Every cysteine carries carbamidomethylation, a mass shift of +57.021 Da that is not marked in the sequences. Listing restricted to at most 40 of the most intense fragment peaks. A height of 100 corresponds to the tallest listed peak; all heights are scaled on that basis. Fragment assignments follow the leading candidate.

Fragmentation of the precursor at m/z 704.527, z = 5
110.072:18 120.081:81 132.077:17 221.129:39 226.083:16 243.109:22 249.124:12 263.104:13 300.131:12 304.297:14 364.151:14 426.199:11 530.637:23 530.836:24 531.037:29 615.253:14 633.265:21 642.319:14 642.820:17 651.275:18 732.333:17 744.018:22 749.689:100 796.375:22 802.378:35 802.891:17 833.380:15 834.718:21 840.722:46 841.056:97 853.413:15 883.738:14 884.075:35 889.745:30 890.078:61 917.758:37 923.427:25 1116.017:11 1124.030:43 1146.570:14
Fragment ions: 1146.57 -> y10, 642.32 -> y11(2+), 802.89 -> y14(2+), 853.41 -> y15(2+), 1124.03 -> y20(2+), 749.69 -> y20(3+), 802.38 -> y22(3+), 840.72 -> y23(3+), 889.75 -> y24(3+), 923.43 -> y25(3+), 243.11 -> b2, 300.13 -> b3, 651.28 -> b6, 226.08 -> b2-NH3, 633.27 -> b6-H2O, 732.33 -> b7-H2O, 833.38 -> b8-H2O, 221.13 -> internal TF-CO, 249.12 -> internal TF, 263.10 -> internal FD, 364.15 -> internal TFD, 110.07 -> imm. H, 120.08 -> imm. F, 642.82 -> y11(2+)+i, 841.06 -> y23(3+)+i, 890.08 -> y24(3+)+i
Putative IDs:
1. NQGYSTVTFDGTPSYGHTPSHHAAQFPNHSFK isolated at M+1 90%
PTMs: none; Elemental formula: C157H217N45O49; Calculated monoisotopic mass: 3516.5872 Da; Explained intensity: 73%; Protein: Wilms tumor protein (WT1, P19544); Measured neutral mass: 3517.599 Da (M+1 peak); Order not fixed by the main ion series: N1-Q2, Y4-T6, G11-T12, P13-H17, P19-H21, A23-K32

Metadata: Species: Homo sapiens. Experimental condition: strain: U2OS; material: cells; method: Q Exactive HF; fraction: F5. The digest was prepared with trypsin. Fragmentation used: HCD.